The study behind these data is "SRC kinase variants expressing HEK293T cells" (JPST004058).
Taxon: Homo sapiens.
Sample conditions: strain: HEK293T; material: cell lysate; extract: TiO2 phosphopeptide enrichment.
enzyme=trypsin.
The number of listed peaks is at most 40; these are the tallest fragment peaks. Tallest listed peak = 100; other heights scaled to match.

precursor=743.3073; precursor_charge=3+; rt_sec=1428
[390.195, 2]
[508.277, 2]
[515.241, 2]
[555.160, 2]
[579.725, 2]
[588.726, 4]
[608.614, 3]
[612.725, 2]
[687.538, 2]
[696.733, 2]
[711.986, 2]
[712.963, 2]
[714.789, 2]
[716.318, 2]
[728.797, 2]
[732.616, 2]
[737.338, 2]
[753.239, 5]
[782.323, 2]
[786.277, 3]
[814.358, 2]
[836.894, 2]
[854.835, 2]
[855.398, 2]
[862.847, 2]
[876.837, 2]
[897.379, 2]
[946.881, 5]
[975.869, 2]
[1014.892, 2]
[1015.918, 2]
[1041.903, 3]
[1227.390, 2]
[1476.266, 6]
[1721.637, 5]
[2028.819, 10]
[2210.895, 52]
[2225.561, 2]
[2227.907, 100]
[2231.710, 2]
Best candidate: QAHAVC(cam)QQEQHY(ph)FNEMK
Match confidence: probable
Error: +1.1 ppm; Explained intensity: 12%; Bonds covered: 4 of 16; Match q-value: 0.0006; Species: Homo sapiens; Residues the ladder does not order: Q1-A2, H3-V5, C6-E9, Q10-E15, M16-K17
Peak assignments: 390.195 b4-H2O, 579.725 y8-H2O++, 588.726 y8++, 975.869 b15++, 1014.892 y15++, 1041.903 y16-NH3++, 1721.637 y12, 2028.819 y15